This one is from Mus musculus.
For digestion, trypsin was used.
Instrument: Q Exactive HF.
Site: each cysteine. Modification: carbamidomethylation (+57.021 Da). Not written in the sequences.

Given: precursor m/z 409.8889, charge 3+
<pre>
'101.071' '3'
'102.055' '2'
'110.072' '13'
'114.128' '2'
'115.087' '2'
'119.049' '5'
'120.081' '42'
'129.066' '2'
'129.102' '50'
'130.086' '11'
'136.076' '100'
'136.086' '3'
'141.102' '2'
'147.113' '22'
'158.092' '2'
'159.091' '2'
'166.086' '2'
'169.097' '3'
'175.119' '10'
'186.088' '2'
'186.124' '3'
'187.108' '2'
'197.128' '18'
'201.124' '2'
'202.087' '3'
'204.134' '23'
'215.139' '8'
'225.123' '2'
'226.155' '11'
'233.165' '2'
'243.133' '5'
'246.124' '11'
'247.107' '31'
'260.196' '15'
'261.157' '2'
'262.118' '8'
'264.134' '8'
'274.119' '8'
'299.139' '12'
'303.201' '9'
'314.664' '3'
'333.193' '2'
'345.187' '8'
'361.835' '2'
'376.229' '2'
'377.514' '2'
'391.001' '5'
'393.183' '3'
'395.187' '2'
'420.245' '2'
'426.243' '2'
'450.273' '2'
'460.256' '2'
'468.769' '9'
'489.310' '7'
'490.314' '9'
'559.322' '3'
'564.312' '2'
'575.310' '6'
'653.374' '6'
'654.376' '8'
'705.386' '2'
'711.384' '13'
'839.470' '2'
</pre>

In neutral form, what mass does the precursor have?
First m/z − 1.00728, then × 3: 1226.645 Da.

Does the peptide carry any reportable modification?
No modification to report.

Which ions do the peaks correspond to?
101.071 a1
120.081 imm(F)
129.102 y1-H2O
130.086 y1-NH3
136.076 imm(Y)
147.113 y1
186.124 y2-H2O
187.108 y2-NH3
204.134 y2
226.155 int(PK)
262.118 int(FN)
264.134 a2
274.119 b2-H2O
303.201 y3
420.245 y7^2
450.273 y4
460.256 y8-NH3^2
468.769 y8^2
564.312 y5
711.384 y6
839.470 y7

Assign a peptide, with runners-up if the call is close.
QYPKFNFVGK, almost certain, 99%

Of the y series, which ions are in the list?
y1, y2, y3, y4, y5, y6, y7 and y8.

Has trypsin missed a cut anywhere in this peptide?
1 found, after K4.

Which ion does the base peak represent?
The peak at m/z 136.076 comes from imm(Y), that is, the immonium ion of tyrosine.

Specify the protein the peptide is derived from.
KH domain-containing, RNA-binding, signal transduction-associated protein 1 (Khdrbs1, Q60749), residues 166 to 175 (other genes whose proteins hold it: 1).